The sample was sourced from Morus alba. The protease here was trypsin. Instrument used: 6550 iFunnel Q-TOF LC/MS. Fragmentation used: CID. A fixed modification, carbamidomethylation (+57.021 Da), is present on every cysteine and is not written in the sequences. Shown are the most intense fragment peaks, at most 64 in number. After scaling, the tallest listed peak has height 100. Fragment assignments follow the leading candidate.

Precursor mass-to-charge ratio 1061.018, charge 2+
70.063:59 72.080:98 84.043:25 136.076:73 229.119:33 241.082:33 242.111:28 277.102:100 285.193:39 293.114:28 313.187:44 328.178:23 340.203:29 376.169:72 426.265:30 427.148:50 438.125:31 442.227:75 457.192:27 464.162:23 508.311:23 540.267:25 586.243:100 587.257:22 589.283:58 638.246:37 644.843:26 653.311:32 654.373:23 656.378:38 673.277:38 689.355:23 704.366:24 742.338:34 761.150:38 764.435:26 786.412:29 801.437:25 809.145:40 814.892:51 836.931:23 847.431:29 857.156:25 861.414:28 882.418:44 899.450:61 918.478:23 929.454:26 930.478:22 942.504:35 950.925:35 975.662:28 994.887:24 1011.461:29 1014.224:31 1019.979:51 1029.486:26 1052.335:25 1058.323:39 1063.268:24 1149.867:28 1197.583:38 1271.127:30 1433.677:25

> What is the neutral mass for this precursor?
It comes to 2120.021 Da, via (m/z − 1.00728) × 2.

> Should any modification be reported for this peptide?
None to report.

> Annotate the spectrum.
277.102 [y2], 376.169 [y3], 589.283 [y5], 801.437 [y7], 930.478 [y8], 586.243 [b5], 673.277 [b6], 899.450 [b8], 1433.677 [b12], 882.418 [b8-NH3], 1011.461 [b9-NH3], 313.187 [VNV internal], 442.227 [NVVE internal], 72.080 [immonium V], 84.043 [immonium E-H2O], 136.076 [immonium Y]

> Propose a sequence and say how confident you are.
EDNNLSLIEYELVNVVEE (99%)

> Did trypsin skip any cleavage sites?
Missed sites: 0.

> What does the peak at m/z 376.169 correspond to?
Assignment for m/z 376.169: y3, i.e. the last 3 residues (VEE), charge 1+.